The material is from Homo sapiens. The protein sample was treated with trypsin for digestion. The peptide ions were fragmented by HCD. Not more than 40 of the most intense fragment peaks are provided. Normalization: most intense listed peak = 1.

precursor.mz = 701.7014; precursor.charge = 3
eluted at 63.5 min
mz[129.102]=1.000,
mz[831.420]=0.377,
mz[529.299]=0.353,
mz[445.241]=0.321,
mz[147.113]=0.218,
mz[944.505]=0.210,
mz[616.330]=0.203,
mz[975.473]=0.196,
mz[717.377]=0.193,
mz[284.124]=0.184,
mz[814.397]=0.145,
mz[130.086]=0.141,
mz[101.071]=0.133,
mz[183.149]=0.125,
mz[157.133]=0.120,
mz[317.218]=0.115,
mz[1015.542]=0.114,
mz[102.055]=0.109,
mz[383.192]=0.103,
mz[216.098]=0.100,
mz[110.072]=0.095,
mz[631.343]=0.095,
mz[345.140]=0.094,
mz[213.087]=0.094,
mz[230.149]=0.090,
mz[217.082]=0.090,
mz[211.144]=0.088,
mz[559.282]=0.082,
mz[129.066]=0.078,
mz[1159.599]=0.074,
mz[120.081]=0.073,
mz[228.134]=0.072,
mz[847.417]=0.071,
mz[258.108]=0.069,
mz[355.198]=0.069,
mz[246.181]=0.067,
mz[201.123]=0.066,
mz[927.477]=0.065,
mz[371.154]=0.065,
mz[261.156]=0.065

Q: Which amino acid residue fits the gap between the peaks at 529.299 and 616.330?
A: Gap 87.031: serine (S), residue mass 87.032.

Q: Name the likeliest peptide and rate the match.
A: TKSNSLSEQLAINTSPDAVK
Certainty: very strong

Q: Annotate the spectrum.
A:
y1-H2O: 129.102
y8: 831.420
y5: 529.299
y1: 147.113
y9: 944.505
y6: 616.330
b9: 975.473
y7: 717.377
internal PDA: 284.124
y8-NH3: 814.397
y1-NH3: 130.086
imm(Q): 101.071
y3: 317.218
y10: 1015.542
imm(E): 102.055
internal PDAV: 383.192
internal NT: 216.098
b6: 631.343
internal SEQ: 345.140
internal PD: 213.087
b2: 230.149
internal SE: 217.082
b11: 1159.599
internal IN: 228.134
b8: 847.417
internal EQ: 258.108
y2: 246.181
internal SL: 201.123
y9-NH3: 927.477
internal SPDA: 371.154

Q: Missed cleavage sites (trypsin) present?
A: n = 1; after K2.

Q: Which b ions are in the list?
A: b2, b6, b8, b9 and b11.

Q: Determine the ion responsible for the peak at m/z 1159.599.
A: The peak at m/z 1159.599 is assigned to b11, which represents the first 11 residues (TKSNSLSEQLA), charge 1+.

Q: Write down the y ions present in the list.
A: y1, y2, y3, y5, y6, y7, y8, y9 and y10.